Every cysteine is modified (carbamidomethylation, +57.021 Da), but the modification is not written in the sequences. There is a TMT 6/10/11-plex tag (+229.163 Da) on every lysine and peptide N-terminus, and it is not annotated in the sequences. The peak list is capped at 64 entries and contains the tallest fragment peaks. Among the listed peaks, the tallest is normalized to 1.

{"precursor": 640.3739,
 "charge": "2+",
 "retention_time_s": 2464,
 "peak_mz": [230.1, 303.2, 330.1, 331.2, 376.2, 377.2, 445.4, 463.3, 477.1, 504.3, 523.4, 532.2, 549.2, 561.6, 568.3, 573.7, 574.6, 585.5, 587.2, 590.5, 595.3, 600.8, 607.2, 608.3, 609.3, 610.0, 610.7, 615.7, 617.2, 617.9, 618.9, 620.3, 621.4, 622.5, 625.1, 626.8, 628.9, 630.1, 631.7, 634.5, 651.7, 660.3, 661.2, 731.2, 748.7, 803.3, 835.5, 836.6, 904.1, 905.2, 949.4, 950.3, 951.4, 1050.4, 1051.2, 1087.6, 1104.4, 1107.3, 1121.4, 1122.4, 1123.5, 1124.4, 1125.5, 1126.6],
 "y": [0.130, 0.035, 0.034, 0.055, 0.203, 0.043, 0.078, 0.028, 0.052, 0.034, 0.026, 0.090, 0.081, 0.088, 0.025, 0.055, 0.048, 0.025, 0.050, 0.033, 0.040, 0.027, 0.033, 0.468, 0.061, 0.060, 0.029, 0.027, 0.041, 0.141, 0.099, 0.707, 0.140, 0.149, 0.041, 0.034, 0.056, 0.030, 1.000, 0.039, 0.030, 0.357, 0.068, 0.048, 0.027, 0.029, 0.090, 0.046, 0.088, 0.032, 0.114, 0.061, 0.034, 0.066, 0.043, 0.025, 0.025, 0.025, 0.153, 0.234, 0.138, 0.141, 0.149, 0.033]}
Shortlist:
- TNSQPFK - 0.98
Theoretical neutral mass: 1278.7338 Da
Fragment annotation: 631.7 prec-H2O²⁺, 620.3 y3, 660.3 b4, 376.2 y1, 621.4 y3 iso1, 949.4 y6, 835.5 y5, 532.2 b3, 661.2 b4 iso1, 950.3 y6 iso1, 331.2 b1, 836.6 y5 iso1, 377.2 y1 iso1, 303.2 a1, 504.3 a3, 523.4 y2

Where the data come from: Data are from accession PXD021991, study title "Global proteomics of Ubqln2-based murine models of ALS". The study's record names Homo sapiens and Mus musculus. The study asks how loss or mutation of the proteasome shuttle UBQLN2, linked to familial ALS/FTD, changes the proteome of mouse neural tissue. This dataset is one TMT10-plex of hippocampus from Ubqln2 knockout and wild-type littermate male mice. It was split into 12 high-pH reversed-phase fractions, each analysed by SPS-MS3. Recorded for this sample: material: hippocampus; tmt channels: Ubqln2 knockout and wild type littermates mixed; method: TMT10-plex SPS-MS3, Orbitrap Fusion; fraction: 10. Proteins were cut into peptides with trypsin. The spectra were recorded with CID fragmentation. Fragments were measured at unit resolution, so match them within 0.5 m/z.